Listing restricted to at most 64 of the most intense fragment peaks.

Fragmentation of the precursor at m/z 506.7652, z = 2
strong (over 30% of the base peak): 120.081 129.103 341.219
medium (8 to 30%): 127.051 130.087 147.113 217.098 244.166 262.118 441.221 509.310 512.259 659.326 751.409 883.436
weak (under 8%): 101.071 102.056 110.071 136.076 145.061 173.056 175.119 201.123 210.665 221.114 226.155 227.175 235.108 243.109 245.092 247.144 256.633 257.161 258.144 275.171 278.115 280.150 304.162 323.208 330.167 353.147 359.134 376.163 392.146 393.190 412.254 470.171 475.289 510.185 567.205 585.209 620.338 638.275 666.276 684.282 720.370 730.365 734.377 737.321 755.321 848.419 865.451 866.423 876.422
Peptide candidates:
1. FNNQPAPPK (0.99)
PTMs: none
Chemical formula: C46H69N13O13
Mass error: +2.0 ppm
Intensity explained: 59%
Backbone bonds with an ion: 8 of 8
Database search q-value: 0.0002
Precursor neutral mass: 1011.516 Da
Fragment matches: y1 147.113; y2 244.166; y3 341.219; y4 412.254; y5 509.310; y7 751.409; y8 865.451; b2 262.118; b3 376.163; b8 866.423; y1-H2O 129.103; y1-NH3 130.087; y2-H2O 226.155; y3-H2O 323.208; y6-NH3 620.338; y7-NH3 734.377; b2-NH3 245.092; b3-NH3 359.134; b8-H2O 848.419; int NQ 243.109; imm Q 101.071; imm F 120.081

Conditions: The sample was sourced from Clostridioides difficile 630. Experimental condition: strain: 630; material: spores; extract: total spore proteins, urea 8 M. Digest: trypsin. Precursors were fragmented using HCD; instrument: Q Exactive HF.